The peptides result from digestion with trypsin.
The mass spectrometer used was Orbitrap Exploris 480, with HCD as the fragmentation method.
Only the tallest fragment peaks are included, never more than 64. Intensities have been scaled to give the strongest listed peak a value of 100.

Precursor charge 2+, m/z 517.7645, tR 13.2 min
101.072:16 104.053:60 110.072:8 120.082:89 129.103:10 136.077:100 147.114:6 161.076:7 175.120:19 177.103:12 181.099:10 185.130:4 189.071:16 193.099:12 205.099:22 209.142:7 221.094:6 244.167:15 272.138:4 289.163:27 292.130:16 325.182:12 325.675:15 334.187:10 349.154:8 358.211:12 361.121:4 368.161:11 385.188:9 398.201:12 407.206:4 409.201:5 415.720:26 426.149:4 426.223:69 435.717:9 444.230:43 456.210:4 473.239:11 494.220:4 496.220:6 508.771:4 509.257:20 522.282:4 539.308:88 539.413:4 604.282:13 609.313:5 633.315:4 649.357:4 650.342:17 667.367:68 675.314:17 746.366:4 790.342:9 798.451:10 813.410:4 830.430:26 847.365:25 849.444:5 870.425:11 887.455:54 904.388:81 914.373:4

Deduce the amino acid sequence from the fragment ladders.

A precursor at m/z 517.7645 with charge 2+ means a neutral mass of 1033.514 Da.

y series, read from the C-terminus, starting from water plus a proton (19.018):
y1 175.120: +156.102 = R
y2 289.163: +114.043 = N
y3 426.223: +137.060 = H
y4 539.308: +113.085 = L/I
y5 667.367: +128.059 = Q
y6 830.430: +163.063 = Y
y7 887.455: +57.025 = G
Last y ion to whole peptide (MH+): 147.07 = F

b series | from N-terminus | start H+ (1.007):
b2 205.099: +204.092 = a gap (could be F + G, in either order)
b3 368.161: +163.062 = Y
b4 496.220: +128.059 = Q
b5 609.313: +113.093 = L/I
b6 746.366: +137.053 = H
From: last b ion; to: whole peptide (MH+ - H2O); difference: 270.15 = a gap (could be N + R, in either order)

Result: FGYQLHNR, 1033.509 Da (calculated). The masses do not tell L from I, so that choice is not read from the ladders.

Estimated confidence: near certain
Assigned peaks:
ion	m/z
Q immonium	101.07
H immonium	110.07
F immonium	120.08
Y immonium	136.08
y1	175.12
a2	177.10
int GY-28	193.10
b2	205.10
int GY	221.09
y2-17	272.14
y2	289.16
int YQ	292.13
y5-17^2	325.68
y5^2	334.19
int GYQ	349.15
b3	368.16
y6-17^2	407.21
y3-17	409.20
y6^2	415.72
y3	426.22
y7-17^2	435.72
y7^2	444.23
b4	496.22
parent-17^2	509.26
y4-17	522.28
y4	539.31
b5	609.31
y5-17	650.34
y5	667.37
b6	746.37
y6-17	813.41
y6	830.43
y7-17	870.43
y7	887.46